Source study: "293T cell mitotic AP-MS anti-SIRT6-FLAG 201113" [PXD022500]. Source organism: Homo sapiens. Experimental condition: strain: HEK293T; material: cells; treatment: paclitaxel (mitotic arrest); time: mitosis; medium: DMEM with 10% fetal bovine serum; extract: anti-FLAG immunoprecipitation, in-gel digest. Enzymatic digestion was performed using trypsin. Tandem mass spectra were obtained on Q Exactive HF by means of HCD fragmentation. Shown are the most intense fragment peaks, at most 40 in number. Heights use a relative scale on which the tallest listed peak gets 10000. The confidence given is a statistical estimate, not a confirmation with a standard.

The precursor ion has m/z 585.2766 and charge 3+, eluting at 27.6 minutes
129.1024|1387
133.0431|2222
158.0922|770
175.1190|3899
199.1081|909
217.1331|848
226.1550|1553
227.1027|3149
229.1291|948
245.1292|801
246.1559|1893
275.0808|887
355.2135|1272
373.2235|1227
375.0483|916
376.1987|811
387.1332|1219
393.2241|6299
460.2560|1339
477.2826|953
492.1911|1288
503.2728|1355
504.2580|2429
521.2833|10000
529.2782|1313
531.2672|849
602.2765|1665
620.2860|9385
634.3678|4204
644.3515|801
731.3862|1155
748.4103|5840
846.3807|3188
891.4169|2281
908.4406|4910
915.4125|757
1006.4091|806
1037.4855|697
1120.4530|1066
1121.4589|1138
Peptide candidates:
1. KPFSC[Carbamidomethyl]PEC[Carbamidomethyl]NLQFAR (near certain)
Modifications: carbamidomethylation on C5 and carbamidomethylation on C8; Calculated monoisotopic mass: 1752.8076 Da; Mass error: +0.2 ppm; Bond coverage: 12 of 13; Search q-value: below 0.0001; Organism: Homo sapiens; Order taken from the database: K1-P2
Ion assignments:
m/z 133.0431: imm(C(cam))
m/z 158.0922: y1-NH3
m/z 175.1190: y1
m/z 199.1081: int PE-CO
m/z 217.1331: int PF-CO
m/z 226.1550: b2
m/z 227.1027: int PE
m/z 229.1291: y2-NH3
m/z 245.1292: int PF
m/z 246.1559: y2
m/z 275.0808: int C[Carbamidomethyl]N
m/z 355.2135: b3-H2O
m/z 373.2235: b3
m/z 376.1987: y3-NH3
m/z 387.1332: int C[Carbamidomethyl]PE
m/z 393.2241: y3
m/z 460.2560: b4
m/z 492.1911: int PFSC[Carbamidomethyl]
m/z 503.2728: y4-H2O
m/z 504.2580: y4-NH3
m/z 521.2833: y4
m/z 602.2765: b5-H2O
m/z 620.2860: b5
m/z 634.3678: y5
m/z 731.3862: y6-NH3
m/z 748.4103: y6
m/z 846.3807: b7
m/z 891.4169: y7-NH3
m/z 908.4406: y7
m/z 1006.4091: b8
m/z 1037.4855: y8
m/z 1120.4530: b9
m/z 1121.4589: b9 M+1